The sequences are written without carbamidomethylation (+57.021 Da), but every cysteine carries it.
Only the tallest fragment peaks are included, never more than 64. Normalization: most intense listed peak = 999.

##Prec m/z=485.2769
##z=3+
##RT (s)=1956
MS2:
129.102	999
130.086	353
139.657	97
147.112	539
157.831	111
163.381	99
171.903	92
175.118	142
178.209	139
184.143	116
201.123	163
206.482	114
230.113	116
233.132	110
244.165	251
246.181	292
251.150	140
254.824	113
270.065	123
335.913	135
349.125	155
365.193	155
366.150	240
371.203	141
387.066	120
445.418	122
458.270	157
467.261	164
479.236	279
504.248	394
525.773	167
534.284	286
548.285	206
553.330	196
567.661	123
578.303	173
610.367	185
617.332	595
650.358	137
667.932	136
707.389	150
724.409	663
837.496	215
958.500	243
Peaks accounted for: 129.102: y(1)-H2O, 724.409: y(6), 617.332: b(5), 147.112: y(1), 504.248: b(4), 130.086: y(1)-NH3, 246.181: y(2), 479.236: int(LNNH), 958.500: b(8), 366.150: int(NNH), 837.496: y(7), 548.285: b(9)^2, 553.330: b(5)-CH4SO, 610.367: y(5), 365.193: int(NHI), 707.389: y(6)-NH3
Candidate: KM[Oxidation]IDILNNHIVK
Confidence: 99%
Runners-up: none
Chemical formula: C64H112N18O18S
Explained intensity: 59%
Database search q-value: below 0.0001
Protein match: AAA ATPase (Fjoh_4877, A5FA88)
Position in protein: 296-307
Organism: Flavobacterium johnsoniae
Order not shown by the fragments: K1-D4

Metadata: Source organism: Flavobacterium johnsoniae UW101. Sample conditions: strain: UW101; extract: SDS-PAGE gel bands, trypsin digest. Enzymatic digestion was performed using trypsin. The mass spectrometer used for acquisition was Orbitrap Fusion Lumos.